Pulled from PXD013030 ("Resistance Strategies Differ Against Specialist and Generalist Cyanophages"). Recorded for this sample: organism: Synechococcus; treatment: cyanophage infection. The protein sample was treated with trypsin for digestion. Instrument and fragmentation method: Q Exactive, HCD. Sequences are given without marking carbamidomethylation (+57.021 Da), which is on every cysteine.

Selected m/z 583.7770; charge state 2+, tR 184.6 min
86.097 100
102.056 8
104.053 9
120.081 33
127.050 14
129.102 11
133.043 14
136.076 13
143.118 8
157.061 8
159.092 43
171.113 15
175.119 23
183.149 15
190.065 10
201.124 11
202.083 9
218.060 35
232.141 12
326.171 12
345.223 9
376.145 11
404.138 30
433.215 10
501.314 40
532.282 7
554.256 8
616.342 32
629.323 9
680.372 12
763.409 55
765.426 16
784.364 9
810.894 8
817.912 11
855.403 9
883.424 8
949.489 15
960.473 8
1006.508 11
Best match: CGWFDGVIGR - 99%
Error: +4.8 ppm; Bond coverage: 8 of 9; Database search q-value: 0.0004; Observed mass: 1165.539 Da; Order taken from the database: G6-V7
Ion assignments:
86.097 100 imm. L/I
102.056 8 ?
104.053 9 ?
120.081 33 imm. F
127.050 14 ?
129.102 11 ?
133.043 14 a1
136.076 13 ?
143.118 8 int IG-CO
157.061 8 ?
159.092 43 imm. W
171.113 15 int IG
175.119 23 y1
183.149 15 ?
190.065 10 a2
201.124 11 ?
202.083 9 ?
218.060 35 b2
232.141 12 y2
326.171 12 ?
345.223 9 y3
376.145 11 a3
404.138 30 b3
433.215 10 ?
501.314 40 y5
532.282 7 ?
554.256 8 ?
616.342 32 y6
629.323 9 ?
680.372 12 ?
763.409 55 y7
765.426 16 ?
784.364 9 ?
810.894 8 ?
817.912 11 ?
855.403 9 ?
883.424 8 ?
949.489 15 y8
960.473 8 ?
1006.508 11 y9